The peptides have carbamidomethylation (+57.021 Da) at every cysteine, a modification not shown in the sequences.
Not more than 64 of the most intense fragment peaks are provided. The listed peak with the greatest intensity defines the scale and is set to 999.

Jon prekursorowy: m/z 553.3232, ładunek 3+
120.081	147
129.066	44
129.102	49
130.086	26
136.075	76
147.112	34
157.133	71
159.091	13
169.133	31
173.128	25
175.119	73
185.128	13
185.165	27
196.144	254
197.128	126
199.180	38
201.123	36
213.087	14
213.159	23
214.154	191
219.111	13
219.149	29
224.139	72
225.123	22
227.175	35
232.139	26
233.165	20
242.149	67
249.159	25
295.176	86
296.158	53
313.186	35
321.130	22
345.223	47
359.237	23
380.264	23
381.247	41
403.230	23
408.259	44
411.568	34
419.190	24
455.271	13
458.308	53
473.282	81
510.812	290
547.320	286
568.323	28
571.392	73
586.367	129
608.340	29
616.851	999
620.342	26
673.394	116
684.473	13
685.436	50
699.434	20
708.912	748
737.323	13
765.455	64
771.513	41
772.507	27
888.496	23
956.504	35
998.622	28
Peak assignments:
157.133 int. IA-CO
173.128 int. LS-CO
175.119 y1
185.128 int. IA
185.165 int. LV-CO
201.123 int. LS
213.159 int. LV
214.154 a2
224.139 b2-H2O
225.123 b2-NH3
232.139 y2
242.149 b2
295.176 b3-H2O
296.158 b3-NH3
313.186 b3
345.223 y3
408.259 b4-H2O
419.190 int. AIPD(+21.98)
455.271 y4-H2O
473.282 y4
547.320 parent-H2O^3
568.323 y10^2
586.367 y5
608.340 y11-NH3^2
616.851 y11^2
673.394 y12^2
685.436 y6
708.912 y13^2
765.455 y14^2
956.504 b9-NH3
998.622 y9
Rank 1: QIAIPDLSLVLQLGR + a sodium ion in place of a proton (+21.982 Da) (site open) [0.90]
Protein's organism: Nasonia vitripennis; Measured neutral mass: 1656.948 Da

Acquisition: organism=Nasonia vitripennis. The digestion used trypsin. MS instrument: Q Exactive HF.